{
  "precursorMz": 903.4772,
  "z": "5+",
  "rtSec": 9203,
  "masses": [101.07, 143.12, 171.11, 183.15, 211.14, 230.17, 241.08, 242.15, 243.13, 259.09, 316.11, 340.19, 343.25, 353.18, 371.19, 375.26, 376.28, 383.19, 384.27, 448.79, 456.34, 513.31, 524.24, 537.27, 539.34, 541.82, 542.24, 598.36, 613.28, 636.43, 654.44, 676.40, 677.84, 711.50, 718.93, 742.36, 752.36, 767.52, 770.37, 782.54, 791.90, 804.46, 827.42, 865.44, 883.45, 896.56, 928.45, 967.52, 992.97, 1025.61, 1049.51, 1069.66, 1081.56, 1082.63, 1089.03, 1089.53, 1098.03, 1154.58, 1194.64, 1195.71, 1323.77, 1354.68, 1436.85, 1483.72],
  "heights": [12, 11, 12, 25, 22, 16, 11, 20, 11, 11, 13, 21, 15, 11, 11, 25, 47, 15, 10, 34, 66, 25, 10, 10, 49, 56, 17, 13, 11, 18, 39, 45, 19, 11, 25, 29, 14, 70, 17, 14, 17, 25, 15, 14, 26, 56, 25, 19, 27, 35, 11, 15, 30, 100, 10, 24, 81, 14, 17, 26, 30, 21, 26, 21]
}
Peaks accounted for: imm(Q) (101.07), GL-CO internal (143.12), GL internal (171.11), IP-CO internal (183.15), IP internal (211.14), whole tag (230.17), EE-H2O internal (241.08), LQ internal (242.15), LE internal (243.13), EE internal (259.09), EEG internal (316.11), PLE internal (340.19), b1+ (343.25), PTAT internal (371.19), y1+ (376.28), PSPT internal (383.19), b2+ (456.34), y2+ (539.34), PLESD internal (542.24), PLESDA internal (613.28), b4-H2O+ (636.43), b4+ (654.44), y3+ (676.40), y8++ (677.84), y9++ (742.36), b5+ (767.52), y10++ (791.90), y4+ (804.46), y11++ (827.42), b6+ (896.56), y13++ (928.45), y5+ (967.52), y14++ (992.97), b7+ (1025.61), y15++ (1049.51), y6+ (1081.56), b8+ (1082.63), y16-H2O++ (1089.03), y16-NH3++ (1089.53), y16++ (1098.03), y17++ (1154.58), y7+ (1194.64), b9+ (1195.71), b10+ (1323.77), y8+ (1354.68), b11+ (1436.85), y9+ (1483.72)
What it could be: {"[TMT6plex]-IIPTLEEGLQLPSPTATSQLPLESDAVEC[Carbamidomethyl]LNYQHYK[TMT6plex]": "very strong"}
Mods: a TMT 6/10/11-plex tag on the N-terminus, carbamidomethylation on C29 and a TMT 6/10/11-plex tag on K36 | Molecular formula: C196[13C]8H324N46[15N]2O64S | Monoisotopic mass: 4512.3504 Da | Matched intensity: 79% | Bond coverage: 26 of 35 | Protein: Heterogeneous nuclear ribonucleoprotein K (HNRNPK, A0ABI7WK84) | Protein positions: 104-139 | Taxon: Felis catus | Neutral mass: 4512.350 Da | Residues whose order the peaks leave open: P3-T4, P12-Q19, S24-D25

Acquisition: Derived from Felis catus. Experimental condition: material: kidney medulla. The protease used was trypsin. The instrument used was Orbitrap Fusion Lumos.